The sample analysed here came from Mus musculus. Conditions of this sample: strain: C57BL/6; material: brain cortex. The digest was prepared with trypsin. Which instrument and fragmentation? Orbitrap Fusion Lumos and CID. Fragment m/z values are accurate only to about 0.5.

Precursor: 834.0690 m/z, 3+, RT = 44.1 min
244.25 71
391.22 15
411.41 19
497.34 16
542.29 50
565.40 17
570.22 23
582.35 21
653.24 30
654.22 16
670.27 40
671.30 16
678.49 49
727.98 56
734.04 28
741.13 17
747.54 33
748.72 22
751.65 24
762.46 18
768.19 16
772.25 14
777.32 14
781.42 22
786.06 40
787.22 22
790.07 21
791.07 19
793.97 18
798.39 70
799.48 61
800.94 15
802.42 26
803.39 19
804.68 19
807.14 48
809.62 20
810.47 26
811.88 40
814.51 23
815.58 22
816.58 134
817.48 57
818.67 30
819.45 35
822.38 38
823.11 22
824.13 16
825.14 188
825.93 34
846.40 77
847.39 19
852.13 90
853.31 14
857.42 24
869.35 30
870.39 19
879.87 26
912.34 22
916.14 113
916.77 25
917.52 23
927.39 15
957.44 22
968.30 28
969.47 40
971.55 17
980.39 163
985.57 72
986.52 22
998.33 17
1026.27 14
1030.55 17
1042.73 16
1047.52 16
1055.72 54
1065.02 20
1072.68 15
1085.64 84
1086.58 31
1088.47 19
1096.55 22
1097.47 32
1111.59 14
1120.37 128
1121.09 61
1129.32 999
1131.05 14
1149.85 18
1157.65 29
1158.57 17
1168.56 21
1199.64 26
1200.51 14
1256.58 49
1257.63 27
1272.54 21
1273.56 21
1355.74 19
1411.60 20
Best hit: KGESVM(ox)VVPTLSEEEAKQC(triox)FPK (high)
Modified residues: oxidation on M6 and trioxidation on C19; Molecular formula: C106H174N26O39S2; Monoisotopic mass: 2499.1873 Da; Share of listed intensity explained: 51%; Protein: Peroxiredoxin-6 (Prdx6, O08709); Protein positions: 183-204; Organism: Mus musculus; Observed mass: 2499.185 Da
Peaks accounted for: 1129.32: b(20)++ | 980.39: b(18)++ or y(8)-H2O | 816.58: b(15)++ | 1120.37: b(20)-H2O++ or b(20)-NH3++ | 916.14: b(17)++ | 852.13: b(16)++ | 846.40: b(8) | 244.25: y(2) | 798.39: y(6) | 1055.72: b(19)++ | 542.29: y(4) | 1256.58: y(10) | 670.27: y(5) | 869.35: y(7) | 653.24: y(5)-NH3 | 1157.65: b(11) | 1257.63: y(10) iso1 | 781.42: y(6)-NH3 | 847.39: b(8) iso1 | 870.39: y(7) iso1 | 1158.57: b(11) iso1 | 671.30: y(5) iso1 | 654.22: y(5)-NH3 iso1